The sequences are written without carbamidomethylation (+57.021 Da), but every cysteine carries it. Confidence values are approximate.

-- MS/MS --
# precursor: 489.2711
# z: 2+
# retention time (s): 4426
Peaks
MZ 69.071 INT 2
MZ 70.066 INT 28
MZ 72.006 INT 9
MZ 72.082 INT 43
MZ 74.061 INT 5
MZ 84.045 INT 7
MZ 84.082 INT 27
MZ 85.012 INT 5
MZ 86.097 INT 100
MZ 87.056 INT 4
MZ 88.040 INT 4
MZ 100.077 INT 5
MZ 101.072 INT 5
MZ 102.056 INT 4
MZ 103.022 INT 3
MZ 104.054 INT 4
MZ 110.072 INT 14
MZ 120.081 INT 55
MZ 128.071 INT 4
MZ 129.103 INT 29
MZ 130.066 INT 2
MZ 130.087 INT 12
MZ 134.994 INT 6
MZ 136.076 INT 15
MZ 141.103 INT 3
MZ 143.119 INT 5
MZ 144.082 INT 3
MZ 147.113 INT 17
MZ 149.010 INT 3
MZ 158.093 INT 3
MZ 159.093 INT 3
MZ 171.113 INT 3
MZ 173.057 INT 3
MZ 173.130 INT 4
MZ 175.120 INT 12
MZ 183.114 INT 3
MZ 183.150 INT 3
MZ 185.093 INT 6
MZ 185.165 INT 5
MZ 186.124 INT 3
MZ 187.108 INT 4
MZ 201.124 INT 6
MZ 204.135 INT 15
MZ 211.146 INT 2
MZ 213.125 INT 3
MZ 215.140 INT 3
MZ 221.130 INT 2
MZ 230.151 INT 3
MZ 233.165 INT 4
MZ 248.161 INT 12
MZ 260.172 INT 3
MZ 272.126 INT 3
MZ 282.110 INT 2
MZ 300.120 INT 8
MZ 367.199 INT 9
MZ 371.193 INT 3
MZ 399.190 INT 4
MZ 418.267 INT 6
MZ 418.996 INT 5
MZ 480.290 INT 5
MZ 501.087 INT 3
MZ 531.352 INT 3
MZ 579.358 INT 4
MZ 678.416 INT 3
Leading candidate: [Formyl]-VGDVVLYGK
Match confidence: 0.85
Mods: formylation on the N-terminus | Monoisotopic mass: 976.5229 Da | Cleavages seen: 7 of 8 | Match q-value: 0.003 | Source protein: Co-chaperonin GroES (groES, Q1PY42) | Position in protein: 62-70 | Taxon: Kuenenia stuttgartiensis | Observed mass: 976.528 Da | Order taken from the database: V5-L6
Annotated peaks: 72.082: imm. V | 84.082: imm. K-NH3 | 86.097: imm. L/I | 88.040: imm. D | 100.077: a1 | 128.071: b1 | 129.103: y1-H2O | 130.087: y1-NH3 | 136.076: imm. Y | 147.113: y1 | 173.057: int GD | 185.093: b2 | 186.124: y2-H2O | 187.108: y2-NH3 | 204.135: y2 | 272.126: a3 | 282.110: b3-H2O | 300.120: b3 | 367.199: y3 | 371.193: a4 | 399.190: b4 | 579.358: y5 | 678.416: y6

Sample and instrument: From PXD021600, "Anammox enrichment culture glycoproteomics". Species in the dataset: Candidatus Kuenenia stuttgartensis and Candidatus Brocadia sapporoensis. The study characterises the surface-layer protein glycosylation of anammox bacteria, mainly Ca. Kuenenia stuttgartiensis, using a new untargeted glycoproteomics approach that bins glycan masses from high-resolution shotgun proteomics data. Enrichment culture biomass and a gel-isolated putative surface-layer protein of Ca. Brocadia sapporoensis were analysed. Recorded for this sample: material: enrichment culture biomass. Cleavage enzyme: trypsin. Mass spectrometer: Q Exactive. Fragmentation method: HCD.